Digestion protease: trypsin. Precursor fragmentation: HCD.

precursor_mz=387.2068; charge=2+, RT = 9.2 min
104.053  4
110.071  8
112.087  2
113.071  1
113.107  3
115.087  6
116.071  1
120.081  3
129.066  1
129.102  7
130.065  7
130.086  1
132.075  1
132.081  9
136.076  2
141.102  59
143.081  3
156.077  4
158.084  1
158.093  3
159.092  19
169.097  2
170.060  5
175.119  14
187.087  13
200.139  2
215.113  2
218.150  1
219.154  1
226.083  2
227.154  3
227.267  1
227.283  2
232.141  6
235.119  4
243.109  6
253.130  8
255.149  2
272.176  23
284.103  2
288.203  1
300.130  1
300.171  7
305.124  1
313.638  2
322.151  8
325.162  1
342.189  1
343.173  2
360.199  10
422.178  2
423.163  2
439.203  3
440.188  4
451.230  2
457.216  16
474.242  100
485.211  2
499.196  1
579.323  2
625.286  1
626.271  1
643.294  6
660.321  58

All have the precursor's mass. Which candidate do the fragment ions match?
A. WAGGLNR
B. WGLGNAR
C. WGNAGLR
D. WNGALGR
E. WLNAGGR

Answer: E

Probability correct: 0.90
Peak assignments: 474.242 y5, 272.176 a2, 159.092 immonium W, 457.216 y5-NH3, 175.119 y1, 360.199 y4, 300.171 b2, 243.109 internal NAG, 232.141 y2, 158.093 y1-NH3, 112.087 immonium R-NH3, 343.173 y4-NH3, 215.113 y2-NH3, 129.066 internal AG, 342.189 y4-H2O, 300.130 internal NAGG